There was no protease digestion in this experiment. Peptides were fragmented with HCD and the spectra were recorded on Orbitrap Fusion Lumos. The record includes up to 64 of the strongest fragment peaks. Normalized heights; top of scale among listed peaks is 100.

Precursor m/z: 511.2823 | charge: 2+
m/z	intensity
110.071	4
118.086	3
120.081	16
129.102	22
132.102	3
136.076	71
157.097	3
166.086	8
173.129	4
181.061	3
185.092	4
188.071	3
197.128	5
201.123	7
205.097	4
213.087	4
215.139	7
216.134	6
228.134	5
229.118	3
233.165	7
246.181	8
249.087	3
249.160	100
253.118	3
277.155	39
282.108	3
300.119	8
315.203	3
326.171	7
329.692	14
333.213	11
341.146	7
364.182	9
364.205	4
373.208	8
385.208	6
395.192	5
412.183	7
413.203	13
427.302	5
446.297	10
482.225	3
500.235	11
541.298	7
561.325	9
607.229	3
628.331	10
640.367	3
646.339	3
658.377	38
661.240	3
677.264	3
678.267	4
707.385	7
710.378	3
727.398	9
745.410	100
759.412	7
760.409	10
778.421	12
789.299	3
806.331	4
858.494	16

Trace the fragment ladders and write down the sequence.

The uncharged mass of the precursor at m/z 511.2823 (2+) is 1020.550 Da.

The y-ion series, read from the C-terminus, with a start of 19.018 (water plus a proton):
y1 118.086: +99.068 = V
y2 246.181: +128.095 = K
y3 333.213: +87.032 = S
y4 446.297: +113.084 = L/I
y5 561.325: +115.028 = D
y6 658.377: +97.052 = P
y7 745.410: +87.033 = S
y8 858.494: +113.084 = L/I
From the last y ion up to MH+: 163.06 = Y

It matches YLSPDLSKV, which is 1020.549 Da by calculation. The ladders do not distinguish L from I.

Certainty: very high, 99%
Peak labels: 118.09 -> y1 | 136.08 -> Y immonium | 157.10 -> internal SP-28 | 173.13 -> internal LS-28 | 185.09 -> internal SP | 201.12 -> internal LS | 213.09 -> internal PD | 215.14 -> y4-17(2+) | 216.13 -> internal SK | 229.12 -> internal DL | 246.18 -> y2 | 249.16 -> a2 | 277.16 -> b2 | 282.11 -> internal SPD-18 | 300.12 -> internal SPD | 315.20 -> y3-18 | 326.17 -> internal PDL | 329.69 -> y6(2+) | 333.21 -> y3 | 364.21 -> y7-18(2+) | 373.21 -> y7(2+) | 413.20 -> internal LSPD | 446.30 -> y4 | 541.30 -> internal PDLSK | 561.33 -> y5 | 640.37 -> y6-18 | 658.38 -> y6 | 727.40 -> y7-18 | 745.41 -> y7 | 858.49 -> y8